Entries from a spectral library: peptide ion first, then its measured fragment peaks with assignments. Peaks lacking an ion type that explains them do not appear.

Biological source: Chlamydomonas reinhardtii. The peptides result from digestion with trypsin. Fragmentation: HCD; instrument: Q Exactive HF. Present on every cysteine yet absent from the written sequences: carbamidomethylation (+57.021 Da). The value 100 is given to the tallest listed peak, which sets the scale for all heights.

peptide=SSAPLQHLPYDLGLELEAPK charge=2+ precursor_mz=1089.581
244.165;100 [y2],
339.202;54 [internal PLQ],
376.150;34 [internal PYD],
721.363;34 [b7],
1344.710;28 [y12],
315.203;28 [y3],
226.155;27 [y2-H2O],
834.449;23 [b8],
693.366;19 [a7],
589.346;18 [internal PLQHL],
476.264;14 [internal PLQH],
228.097;13 [b3-H2O],
546.255;13 [internal PYDLG],
489.236;12 [internal LPYD],
379.208;11 [internal LQH],
659.340;11 [internal PYDLGL],
686.362;10 [y6],
806.451;10 [a8],
343.162;10 [b4],
969.564;9 [y9],
703.350;9 [b7-H2O],
157.061;8 [b2-H2O],
413.240;8 [internal LGLE],
1209.587;7 [b11],
557.329;7 [y5],
456.243;7 [b5],
314.172;7 [internal LEA],
300.154;7 [internal GLE],
856.472;6 [y8],
1379.691;6 [b13],
704.345;6 [b7-NH3],
410.240;6 [internal APLQ]
ID confidence: 99%